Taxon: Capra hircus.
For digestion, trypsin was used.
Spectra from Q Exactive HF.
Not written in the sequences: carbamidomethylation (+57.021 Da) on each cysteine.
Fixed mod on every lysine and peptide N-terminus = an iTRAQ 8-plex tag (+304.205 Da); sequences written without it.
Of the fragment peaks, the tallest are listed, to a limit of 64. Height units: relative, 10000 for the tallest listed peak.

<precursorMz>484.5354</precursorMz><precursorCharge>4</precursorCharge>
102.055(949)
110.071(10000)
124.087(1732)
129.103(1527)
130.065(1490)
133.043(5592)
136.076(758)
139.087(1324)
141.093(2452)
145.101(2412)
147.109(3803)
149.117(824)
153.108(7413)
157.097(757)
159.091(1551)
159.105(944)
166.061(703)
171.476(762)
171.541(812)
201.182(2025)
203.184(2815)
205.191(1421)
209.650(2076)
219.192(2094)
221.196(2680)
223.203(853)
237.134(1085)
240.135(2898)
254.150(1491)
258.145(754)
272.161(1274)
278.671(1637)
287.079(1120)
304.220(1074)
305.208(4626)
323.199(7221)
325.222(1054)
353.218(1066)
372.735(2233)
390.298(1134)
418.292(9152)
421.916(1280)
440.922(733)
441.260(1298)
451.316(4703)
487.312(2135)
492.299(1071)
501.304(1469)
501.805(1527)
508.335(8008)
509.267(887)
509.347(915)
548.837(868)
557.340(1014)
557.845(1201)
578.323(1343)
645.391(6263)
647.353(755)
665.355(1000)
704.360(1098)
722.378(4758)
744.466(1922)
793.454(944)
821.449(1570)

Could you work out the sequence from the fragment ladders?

Neutral mass 1934.112 Da (precursor m/z 484.5354, 4+).

y ions, from the C-terminus, starting at water plus a proton (19.018):
y1 451.316: +432.298 = K(+304.21)
y2 508.335: +57.019 = G
y3 645.391: +137.056 = H
y4 744.466: +99.075 = V
Last y -> MH+ (whole peptide): 1190.65 = a stretch that the mass alone does not identify

b ladder, starting at 1.007 for a proton, read from the N-terminus:
b1 418.292: +417.285 = L/I with the terminal +304.21
b2 578.323: +160.031 = C(+57.02)
b3 665.355: +87.032 = S
b4 722.378: +57.023 = G
b5 821.449: +99.071 = V

Between the cleavages of b 821.449 and y 744.466, by the precursor mass: 370.21 = a stretch that the mass alone does not identify

Sequence with mass gaps: LCSGV<gap 370.21>VHGK. Mass does not tell L from I, so L stands for either.

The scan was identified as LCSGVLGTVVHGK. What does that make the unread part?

370.21: LGTV, 370.222 by calculation
The whole peptide comes to 1934.123 Da, against 1934.112 measured.

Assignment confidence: 99%
Ion assignments:
451.316,y1 +K
508.335,y2 +G
645.391,y3 +H
323.199,y3++
744.466,y4 +V
372.735,y4++
501.304,y7++ +GTV
557.845,y8++ +L
418.292,b1 +L
578.323,b2 +C
665.355,b3 +S
722.378,b4 +G
821.449,b5 +V
492.299,y7-H2O++
548.837,y8-H2O++
647.353,b3-H2O
704.360,b4-H2O
390.298,a1
793.454,a5
129.103,GV-CO internal
157.097,GV internal
237.134,VH internal
240.135,GTV-H2O internal
254.150,LGT-H2O internal
258.145,GTV internal
272.161,LGT internal
110.071,immonium H
133.043,immonium C(cam)
501.805,y7++ isotope